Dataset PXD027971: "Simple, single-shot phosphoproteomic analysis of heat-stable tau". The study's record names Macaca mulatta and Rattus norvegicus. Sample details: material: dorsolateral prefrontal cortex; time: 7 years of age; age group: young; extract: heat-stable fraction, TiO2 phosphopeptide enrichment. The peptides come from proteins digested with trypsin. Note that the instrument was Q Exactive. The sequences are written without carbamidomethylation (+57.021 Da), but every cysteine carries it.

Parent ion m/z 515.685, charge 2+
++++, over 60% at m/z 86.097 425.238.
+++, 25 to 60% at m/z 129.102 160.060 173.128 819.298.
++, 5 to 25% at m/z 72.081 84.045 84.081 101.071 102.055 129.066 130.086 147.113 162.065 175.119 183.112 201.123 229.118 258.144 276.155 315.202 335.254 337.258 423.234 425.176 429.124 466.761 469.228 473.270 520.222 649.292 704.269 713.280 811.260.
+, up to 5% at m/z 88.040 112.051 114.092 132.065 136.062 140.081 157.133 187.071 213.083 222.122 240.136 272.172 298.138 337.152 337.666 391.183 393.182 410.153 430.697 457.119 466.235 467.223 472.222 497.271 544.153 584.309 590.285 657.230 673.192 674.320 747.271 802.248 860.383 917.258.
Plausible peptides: {"LDS[+79.9663]DEDEK": "very strong"}
Calculated mass: 1029.3540 Da; Bonds covered: 5 of 7; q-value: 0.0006; Taxon: Macaca mulatta; Order not shown by the fragments: L1-D2, S3-D4
Interpreted peaks:
147.113	y1 +K
276.155	y2 +E
391.183	y3 +D
520.222	y4 +E
802.248	y6 +S[+79.9663]D
229.118	b2 +LD
129.102	y1-H2O
130.086	y1-NH3
258.144	y2-H2O
704.269	y6-H3PO4
819.298	y7-H3PO4
410.153	y7-H3PO4 2+
298.138	b3-H3PO4
657.230	b6-H3PO4
201.123	a2
84.045	imm E-H2O
84.081	imm K-NH3
86.097	imm L/I
88.040	imm D
102.055	imm E